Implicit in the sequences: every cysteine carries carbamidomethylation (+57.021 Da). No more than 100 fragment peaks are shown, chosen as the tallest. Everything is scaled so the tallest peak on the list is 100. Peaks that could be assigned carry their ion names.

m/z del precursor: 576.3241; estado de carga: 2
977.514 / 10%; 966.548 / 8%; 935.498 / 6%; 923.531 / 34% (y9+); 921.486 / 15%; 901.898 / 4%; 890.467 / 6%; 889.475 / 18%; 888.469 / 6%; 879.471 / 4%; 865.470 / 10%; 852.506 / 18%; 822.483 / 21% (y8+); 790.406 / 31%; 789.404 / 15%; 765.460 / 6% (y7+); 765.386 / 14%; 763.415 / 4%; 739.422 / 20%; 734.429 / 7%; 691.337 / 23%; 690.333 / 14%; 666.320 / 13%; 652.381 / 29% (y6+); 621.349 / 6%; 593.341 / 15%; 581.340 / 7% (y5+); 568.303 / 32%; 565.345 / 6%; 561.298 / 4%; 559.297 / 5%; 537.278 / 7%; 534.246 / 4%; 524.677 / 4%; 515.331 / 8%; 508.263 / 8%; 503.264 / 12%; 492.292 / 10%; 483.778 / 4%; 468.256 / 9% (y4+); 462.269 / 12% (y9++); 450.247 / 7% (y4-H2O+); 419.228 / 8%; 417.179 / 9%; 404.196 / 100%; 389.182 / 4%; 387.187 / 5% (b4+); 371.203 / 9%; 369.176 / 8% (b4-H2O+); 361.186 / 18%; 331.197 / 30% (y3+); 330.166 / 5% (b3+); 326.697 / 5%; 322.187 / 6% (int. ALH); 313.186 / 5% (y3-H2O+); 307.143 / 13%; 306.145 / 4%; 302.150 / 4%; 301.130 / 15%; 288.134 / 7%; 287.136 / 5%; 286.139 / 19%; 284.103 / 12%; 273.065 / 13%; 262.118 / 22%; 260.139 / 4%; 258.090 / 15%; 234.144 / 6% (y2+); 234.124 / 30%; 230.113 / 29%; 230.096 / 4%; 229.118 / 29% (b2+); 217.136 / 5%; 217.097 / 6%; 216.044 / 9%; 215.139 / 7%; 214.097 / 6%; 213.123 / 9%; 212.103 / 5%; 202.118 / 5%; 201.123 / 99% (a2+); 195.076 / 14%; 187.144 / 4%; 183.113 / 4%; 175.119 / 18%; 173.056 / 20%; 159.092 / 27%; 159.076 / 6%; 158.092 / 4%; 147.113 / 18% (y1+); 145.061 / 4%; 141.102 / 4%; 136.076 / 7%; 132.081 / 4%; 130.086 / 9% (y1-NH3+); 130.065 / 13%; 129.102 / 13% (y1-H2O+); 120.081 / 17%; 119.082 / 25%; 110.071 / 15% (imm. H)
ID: DITGLALHPSK, 99%
Elemental formula: C51H86N14O16 | Error: -0.8 ppm | Intensity explained: 28% | Source protein: Pre-mRNA-processing factor 19 (A0A0F7SNN8) | Protein's organism: Phaffia rhodozyma | Precursor neutral mass: 1150.634 Da
Probable second peptide in the scan: NFVVGVCQAR (2+, m/z 575.30): y1+ 175.119, b2+ 262.118, b3+ 361.186, y4+ 534.246, y6+ 690.333, y7+ 789.404, y8+ 888.469

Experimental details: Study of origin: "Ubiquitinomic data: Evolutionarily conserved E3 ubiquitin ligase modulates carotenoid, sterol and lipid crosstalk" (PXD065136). Derived from Phaffia rhodozyma. The study asks how the E3 ubiquitin ligase PTR1 regulates carotenoid, sterol and lipid metabolism in the astaxanthin-producing yeast Xanthophyllomyces dendrorhous. Ubiquitinated peptides from wild-type strain CBS 6938 cells were compared with those from a PTR1-disrupted mutant. Recorded for this sample: strain: CBS 6938; material: cells; time: 12 h culture; extract: K-ε-GG ubiquitin remnant peptide enrichment. Digestion protease: trypsin. For these measurements the instrument was Q Exactive HF-X and fragmentation was done by HCD.